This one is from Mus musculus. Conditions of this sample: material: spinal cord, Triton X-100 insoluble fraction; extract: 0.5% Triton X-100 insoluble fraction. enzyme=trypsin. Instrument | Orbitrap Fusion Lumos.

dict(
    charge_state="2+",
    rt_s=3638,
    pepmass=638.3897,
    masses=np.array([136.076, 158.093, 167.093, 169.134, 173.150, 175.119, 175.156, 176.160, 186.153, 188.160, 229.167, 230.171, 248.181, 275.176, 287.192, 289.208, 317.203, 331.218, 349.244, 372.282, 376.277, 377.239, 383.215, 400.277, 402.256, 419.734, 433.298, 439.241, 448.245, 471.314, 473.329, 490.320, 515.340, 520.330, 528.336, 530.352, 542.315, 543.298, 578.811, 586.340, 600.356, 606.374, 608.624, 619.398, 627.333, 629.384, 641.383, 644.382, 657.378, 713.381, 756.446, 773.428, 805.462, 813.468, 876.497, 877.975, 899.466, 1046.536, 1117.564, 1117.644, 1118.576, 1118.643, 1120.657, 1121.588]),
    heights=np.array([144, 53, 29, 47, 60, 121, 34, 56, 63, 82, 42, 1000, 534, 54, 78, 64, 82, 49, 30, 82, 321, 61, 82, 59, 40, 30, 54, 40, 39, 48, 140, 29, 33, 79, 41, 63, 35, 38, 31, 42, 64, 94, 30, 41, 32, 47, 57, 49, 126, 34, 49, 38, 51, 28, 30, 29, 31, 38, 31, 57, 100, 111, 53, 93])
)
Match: [TMT6plex]-GLAGEVGSK[TMT6plex] 0.99
Precursor mass error: +3.8 ppm | Share of listed intensity explained: 39% | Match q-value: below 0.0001 | Measured neutral mass: 1274.765 Da
Ion assignments: 230.171 [intact tag], 287.192 [b1], 372.282 [a2], 376.277 [y1], 400.277 [b2], 471.314 [b3], 520.330 [y3], 528.336 [b4], 619.398 [y4], 629.384 [precursor-H2O^2], 657.378 [b5], 756.446 [b6], 805.462 [y6], 813.468 [b7], 876.497 [y7]